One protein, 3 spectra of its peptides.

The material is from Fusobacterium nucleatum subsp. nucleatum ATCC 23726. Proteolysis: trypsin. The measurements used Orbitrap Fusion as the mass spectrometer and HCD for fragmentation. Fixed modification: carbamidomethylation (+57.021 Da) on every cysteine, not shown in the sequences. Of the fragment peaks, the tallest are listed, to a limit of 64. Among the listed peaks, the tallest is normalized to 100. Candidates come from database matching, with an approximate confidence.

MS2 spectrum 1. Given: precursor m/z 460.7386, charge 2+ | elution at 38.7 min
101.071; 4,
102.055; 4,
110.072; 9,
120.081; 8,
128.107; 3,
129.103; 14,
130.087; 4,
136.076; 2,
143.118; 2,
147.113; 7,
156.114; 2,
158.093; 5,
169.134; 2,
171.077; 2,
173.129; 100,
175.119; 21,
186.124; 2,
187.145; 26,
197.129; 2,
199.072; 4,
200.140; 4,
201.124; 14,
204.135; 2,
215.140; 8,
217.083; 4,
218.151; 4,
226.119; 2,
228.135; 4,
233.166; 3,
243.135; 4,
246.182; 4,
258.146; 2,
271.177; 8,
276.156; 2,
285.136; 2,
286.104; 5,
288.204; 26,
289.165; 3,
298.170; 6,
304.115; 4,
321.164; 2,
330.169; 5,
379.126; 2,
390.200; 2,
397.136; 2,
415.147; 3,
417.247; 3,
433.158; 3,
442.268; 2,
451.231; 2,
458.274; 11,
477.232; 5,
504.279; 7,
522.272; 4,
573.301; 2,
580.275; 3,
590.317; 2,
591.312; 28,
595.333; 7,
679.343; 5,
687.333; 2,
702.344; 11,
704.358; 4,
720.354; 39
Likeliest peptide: SLESSEIR 99%
Peak identities: 175.119 is y1; 288.204 is y2; 417.247 is y3; 504.279 is y4; 591.312 is y5; 720.354 is y6; 201.124 is b2; 330.169 is b3; 158.093 is y1-NH3; 271.177 is y2-NH3; 573.301 is y5-H2O; 702.344 is y6-H2O; 173.129 is a2; 199.072 is internal-ES-H2O; 215.140 is internal-LE-CO; 217.083 is internal-ES; 243.135 is internal-LE; 286.104 is internal-ESS-H2O; 304.115 is internal-ESS; 433.158 is internal-ESSE; 102.055 is immonium E

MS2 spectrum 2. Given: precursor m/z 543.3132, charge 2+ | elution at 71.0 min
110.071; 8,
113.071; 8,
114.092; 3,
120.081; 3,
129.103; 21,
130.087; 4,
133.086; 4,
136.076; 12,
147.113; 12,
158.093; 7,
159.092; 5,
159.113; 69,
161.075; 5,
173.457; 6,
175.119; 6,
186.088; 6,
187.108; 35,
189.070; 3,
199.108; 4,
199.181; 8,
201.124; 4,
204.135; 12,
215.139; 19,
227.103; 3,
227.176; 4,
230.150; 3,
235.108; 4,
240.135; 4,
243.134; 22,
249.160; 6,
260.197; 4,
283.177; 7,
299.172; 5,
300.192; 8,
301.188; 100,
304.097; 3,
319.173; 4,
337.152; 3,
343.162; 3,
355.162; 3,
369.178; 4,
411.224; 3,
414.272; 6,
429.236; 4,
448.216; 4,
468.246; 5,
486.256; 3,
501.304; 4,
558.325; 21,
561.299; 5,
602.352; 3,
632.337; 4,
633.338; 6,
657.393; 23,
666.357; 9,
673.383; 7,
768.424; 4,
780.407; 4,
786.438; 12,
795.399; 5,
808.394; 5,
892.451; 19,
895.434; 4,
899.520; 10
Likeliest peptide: SVLEVGSLPGK 99%
Peak identities: 147.113 is y1; 204.135 is y2; 301.188 is y3; 414.272 is y4; 501.304 is y5; 558.325 is y6; 657.393 is y7; 786.438 is y8; 899.520 is y9; 187.108 is b2; 300.192 is b3; 429.236 is b4; 129.103 is y1-H2O; 130.087 is y1-NH3; 283.177 is y3-H2O; 768.424 is y8-H2O; 411.224 is b4-H2O; 159.113 is a2; 201.124 is internal-SL; 215.139 is internal-LE-CO; 243.134 is internal-LE
Probable second peptide in the scan: GMDFAIESGR (2+, m/z 541.75): 175.119 is y1; 189.070 is b2; 304.097 is b3; 319.173 is y3; 448.216 is y4; 561.299 is y5; 632.337 is y6

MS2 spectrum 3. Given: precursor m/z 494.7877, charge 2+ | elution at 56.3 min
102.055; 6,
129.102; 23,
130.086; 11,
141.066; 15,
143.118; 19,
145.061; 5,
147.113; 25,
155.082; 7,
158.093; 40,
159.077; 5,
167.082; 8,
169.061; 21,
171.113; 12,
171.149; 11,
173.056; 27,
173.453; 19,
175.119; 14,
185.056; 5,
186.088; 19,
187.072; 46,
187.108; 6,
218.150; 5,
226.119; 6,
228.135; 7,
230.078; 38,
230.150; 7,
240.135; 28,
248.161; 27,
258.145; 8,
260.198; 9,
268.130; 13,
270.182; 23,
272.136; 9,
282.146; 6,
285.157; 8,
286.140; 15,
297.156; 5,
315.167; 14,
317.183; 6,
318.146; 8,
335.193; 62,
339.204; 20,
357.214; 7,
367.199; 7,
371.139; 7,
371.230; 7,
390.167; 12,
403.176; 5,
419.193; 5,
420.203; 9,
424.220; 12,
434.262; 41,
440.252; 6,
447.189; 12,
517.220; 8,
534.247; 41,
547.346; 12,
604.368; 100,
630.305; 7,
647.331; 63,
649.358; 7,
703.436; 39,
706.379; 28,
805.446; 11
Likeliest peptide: EGVVGIVSTK 99%
Peak identities: 147.113 is y1; 248.161 is y2; 335.193 is y3; 434.262 is y4; 547.346 is y5; 604.368 is y6; 703.436 is y7; 187.072 is b2; 286.140 is b3; 129.102 is y1-H2O; 130.086 is y1-NH3; 230.150 is y2-H2O; 317.183 is y3-H2O; 169.061 is b2-H2O; 268.130 is b3-H2O; 367.199 is b4-H2O; 424.220 is b5-H2O; 102.055 is a1; 159.077 is a2; 258.145 is a3; 143.118 is internal-GI-CO; 171.113 is internal-GI; 187.108 is internal-VS; 270.182 is internal-VGI; 357.214 is internal-GIVS
Probable second peptide in the scan: DGGIINMNR (2+, m/z 495.25): 173.056 is b2; 175.119 is y1; 230.078 is b3; 420.203 is y3; 534.247 is y4; 647.331 is y5

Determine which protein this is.
DNA gyrase subunit B (gyrB, D5RE78).

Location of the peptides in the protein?
EGVVGIVSTK (321-330), SVLEVGSLPGK (400-410), SLESSEIR (465-472).

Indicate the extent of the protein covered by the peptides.
5%, that is 29 of 639 residues.